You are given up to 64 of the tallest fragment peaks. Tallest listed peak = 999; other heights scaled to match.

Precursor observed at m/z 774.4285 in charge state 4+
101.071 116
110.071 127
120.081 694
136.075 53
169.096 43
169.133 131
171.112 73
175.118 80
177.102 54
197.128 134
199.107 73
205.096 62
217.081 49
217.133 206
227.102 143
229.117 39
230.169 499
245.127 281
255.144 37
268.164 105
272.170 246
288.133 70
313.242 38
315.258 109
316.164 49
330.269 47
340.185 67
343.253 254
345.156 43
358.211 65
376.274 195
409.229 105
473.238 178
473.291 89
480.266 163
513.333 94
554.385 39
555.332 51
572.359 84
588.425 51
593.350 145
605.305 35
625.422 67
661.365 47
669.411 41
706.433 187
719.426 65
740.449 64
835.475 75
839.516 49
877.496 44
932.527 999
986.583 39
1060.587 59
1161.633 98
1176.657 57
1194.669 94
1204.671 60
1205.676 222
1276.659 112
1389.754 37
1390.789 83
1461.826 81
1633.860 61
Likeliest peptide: LGFGTFVDK(tmt)PVAPFIDTQPELLAHPR
Posterior probability: 99%
PTMs: a TMT 6/10/11-plex tag on K9; Error: -0.2 ppm; Explained intensity: 81%; Cleavages seen: 16 of 25; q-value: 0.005; Organism: Nematostella vectensis; Observed mass: 3093.685 Da
Peaks accounted for:
101.071 116 imm. Q
110.071 127 imm. H
120.081 694 imm. F
136.075 53 ?
169.096 43 internal-AP
169.133 131 internal-PV-CO
171.112 73 b2
175.118 80 y1
177.102 54 internal-GF-CO
197.128 134 internal-PV
199.107 73 internal-PE-CO
205.096 62 internal-GF
217.081 49 internal-DT
217.133 206 internal-PF-CO
227.102 143 internal-PE
229.117 39 internal-ID
230.169 499 intact tag
245.127 281 internal-PF
255.144 37 y2-NH3
268.164 105 internal-PVA
272.170 246 y2
288.133 70 ?
313.242 38 ?
315.258 109 ?
316.164 49 internal-APF
330.269 47 ?
340.185 67 internal-PEL
343.253 254 ?
345.156 43 ?
358.211 65 internal-PFI
376.274 195 ?
409.229 105 y3
473.238 178 internal-PFID
473.291 89 internal-DK(tmt)
480.266 163 y4
513.333 94 ?
554.385 39 internal-K(tmt)PV
555.332 51 ?
572.359 84 internal-VDK(tmt)
588.425 51 ?
593.350 145 y5
605.305 35 b6-H2O
625.422 67 internal-K(tmt)PVA
661.365 47 internal-PELLAH
669.411 41 internal-VDK(tmt)P
706.433 187 y6
719.426 65 internal-FVDK(tmt)
740.449 64 ?
835.475 75 y7
839.516 49 ?
877.496 44 ?
932.527 999 y8
986.583 39 ?
1060.587 59 y9
1161.633 98 y10
1176.657 57 b9-H2O
1194.669 94 b9
1204.671 60 ?
1205.676 222 ?
1276.659 112 y11
1389.754 37 y12
1390.789 83 b11
1461.826 81 b12
1633.860 61 y14

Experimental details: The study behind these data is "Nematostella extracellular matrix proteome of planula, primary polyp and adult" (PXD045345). The origin of the sample is Nematostella vectensis. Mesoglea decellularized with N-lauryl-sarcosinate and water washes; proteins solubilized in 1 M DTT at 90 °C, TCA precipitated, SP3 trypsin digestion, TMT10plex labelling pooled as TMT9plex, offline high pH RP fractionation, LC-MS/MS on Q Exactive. Recorded for this sample: material: decellularized mesoglea (extracellular matrix). Digestion protease: trypsin. Acquired on Q Exactive.